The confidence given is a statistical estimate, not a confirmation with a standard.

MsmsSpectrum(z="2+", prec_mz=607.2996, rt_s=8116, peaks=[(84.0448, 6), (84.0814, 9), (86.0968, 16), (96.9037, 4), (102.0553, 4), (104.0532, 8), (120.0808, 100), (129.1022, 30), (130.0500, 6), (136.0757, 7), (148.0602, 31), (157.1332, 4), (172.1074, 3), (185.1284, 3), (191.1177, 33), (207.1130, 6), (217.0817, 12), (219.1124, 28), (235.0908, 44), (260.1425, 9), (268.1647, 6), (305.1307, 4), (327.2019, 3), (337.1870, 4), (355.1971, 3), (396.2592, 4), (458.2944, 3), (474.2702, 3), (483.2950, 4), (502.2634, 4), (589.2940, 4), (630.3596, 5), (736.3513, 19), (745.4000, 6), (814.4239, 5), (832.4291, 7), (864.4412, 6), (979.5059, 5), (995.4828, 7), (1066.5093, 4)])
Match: FAMKPGLSFSE [99%]
Chemical formula: C56H84N12O16S
Monoisotopic mass: 1212.5849 Da
Bonds covered: 8 of 10
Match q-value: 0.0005
Observed mass: 1212.585 Da
Specificity: one end was not made by the enzyme
Stretches of unproven order: P5-L7
Assignments:
ion	m/z
Imm-E-H2O	84.0448
Imm-K-NH3	84.0814
Imm-L/I	86.0968
Imm-E	102.0553
Imm-M	104.0532
Imm-F	120.0808
y1-H2O	130.0500
y1	148.0602
a2	191.1177
y2-H2O	217.0817
b2	219.1124
y2	235.0908
internal MK	260.1425
internal PGL	268.1647
internal PGLS	355.1971
internal KPGL	396.2592
internal PGLSF	502.2634
internal PGLSFS	589.2940
y7	736.3513
b7	745.4000
b8-H2O	814.4239
b8	832.4291
y8	864.4412
b9	979.5059
y9	995.4828
y10	1066.5093

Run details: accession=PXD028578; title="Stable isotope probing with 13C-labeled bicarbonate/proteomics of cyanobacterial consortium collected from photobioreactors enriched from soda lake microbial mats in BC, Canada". Sample organism: Phormidium sp. OSCR. Recorded for this sample: material: cell pellet; treatment: 13C-bicarbonate (2% 13C); setting: stirred photobioreactor, 16:8 h light:dark. The proteins were cleaved with trypsin. MS/MS on Q Exactive, fragmentation by HCD.